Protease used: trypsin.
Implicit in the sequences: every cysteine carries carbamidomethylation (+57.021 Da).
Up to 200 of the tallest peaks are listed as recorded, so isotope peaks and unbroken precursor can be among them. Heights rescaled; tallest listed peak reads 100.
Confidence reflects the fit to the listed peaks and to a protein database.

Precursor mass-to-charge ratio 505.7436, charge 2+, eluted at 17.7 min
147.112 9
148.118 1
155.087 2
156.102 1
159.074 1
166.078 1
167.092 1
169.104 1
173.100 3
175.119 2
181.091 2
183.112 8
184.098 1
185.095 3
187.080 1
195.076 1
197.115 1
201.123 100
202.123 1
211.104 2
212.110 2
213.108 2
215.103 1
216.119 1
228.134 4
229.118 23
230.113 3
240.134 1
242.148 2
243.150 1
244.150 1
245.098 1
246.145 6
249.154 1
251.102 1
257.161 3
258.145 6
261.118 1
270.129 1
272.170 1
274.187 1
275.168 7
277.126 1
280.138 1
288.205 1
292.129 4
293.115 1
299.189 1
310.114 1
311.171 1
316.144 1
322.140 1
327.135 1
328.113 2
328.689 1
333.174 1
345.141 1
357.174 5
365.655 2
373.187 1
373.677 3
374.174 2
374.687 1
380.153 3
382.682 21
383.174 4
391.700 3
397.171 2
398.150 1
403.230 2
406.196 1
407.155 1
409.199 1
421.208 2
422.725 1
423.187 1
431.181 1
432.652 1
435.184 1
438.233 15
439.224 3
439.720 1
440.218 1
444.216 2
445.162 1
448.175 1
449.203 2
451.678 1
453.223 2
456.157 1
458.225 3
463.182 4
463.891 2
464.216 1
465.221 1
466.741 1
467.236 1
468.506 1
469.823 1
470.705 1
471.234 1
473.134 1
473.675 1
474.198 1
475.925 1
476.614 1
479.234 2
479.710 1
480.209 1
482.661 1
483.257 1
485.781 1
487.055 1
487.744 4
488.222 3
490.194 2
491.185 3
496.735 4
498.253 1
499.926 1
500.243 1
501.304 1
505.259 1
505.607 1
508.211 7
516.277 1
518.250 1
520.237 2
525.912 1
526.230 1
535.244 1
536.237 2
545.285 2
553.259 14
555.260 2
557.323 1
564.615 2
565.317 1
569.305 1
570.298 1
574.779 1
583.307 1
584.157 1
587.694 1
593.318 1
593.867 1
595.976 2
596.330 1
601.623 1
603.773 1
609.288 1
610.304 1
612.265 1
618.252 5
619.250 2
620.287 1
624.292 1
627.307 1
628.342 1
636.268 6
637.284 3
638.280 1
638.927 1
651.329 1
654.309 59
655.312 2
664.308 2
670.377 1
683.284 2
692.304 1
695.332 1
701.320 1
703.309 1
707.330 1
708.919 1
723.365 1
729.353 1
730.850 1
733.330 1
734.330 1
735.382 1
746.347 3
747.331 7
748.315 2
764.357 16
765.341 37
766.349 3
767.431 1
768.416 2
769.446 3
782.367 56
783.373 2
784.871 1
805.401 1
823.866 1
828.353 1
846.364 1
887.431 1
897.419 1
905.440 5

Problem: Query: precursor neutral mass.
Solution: 1009.473 Da, from (m/z − 1.00728) × 2.

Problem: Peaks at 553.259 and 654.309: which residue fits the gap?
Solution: Between the peaks lies a gap of 101.050, matching threonine (T), for which the residue mass is 101.048.

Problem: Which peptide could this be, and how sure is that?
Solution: DLQTDYQK
Assignment confidence: confident

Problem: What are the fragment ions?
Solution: 147.112 is y1 | 201.123 is a2 | 211.104 is b2-H2O | 229.118 is b2 | 230.113 is int QT | 242.148 is int LQ | 257.161 is y2-H2O | 258.145 is y2-NH3 | 275.168 is y2 | 292.129 is int YQ | 345.141 is int QTD | 357.174 is b3 | 382.682 is y6-H2O++ | 383.174 is y6-NH3++ | 407.155 is int DYQ | 421.208 is y3-NH3 | 438.233 is y3 | 439.224 is y7-H2O++ | 439.720 is y7-NH3++ | 440.218 is b4-H2O | 458.225 is b4 | 496.735 is p-H2O++ | 535.244 is y4-H2O | 536.237 is y4-NH3 | 553.259 is y4 | 637.284 is y5-NH3 | 654.309 is y5 | 655.312 is y5 isotope | 764.357 is y6-H2O | 765.341 is y6-NH3 | 766.349 is y6-NH3 isotope | 782.367 is y6 | 783.373 is y6 isotope | 846.364 is b7-H2O

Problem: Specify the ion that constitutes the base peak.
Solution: You are looking at a2 at m/z 201.123, which corresponds to the first 2 residues (DL), charge 1+, minus CO.

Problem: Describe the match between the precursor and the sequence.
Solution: A theoretical m/z of 505.7431 puts the error at +1.0 ppm.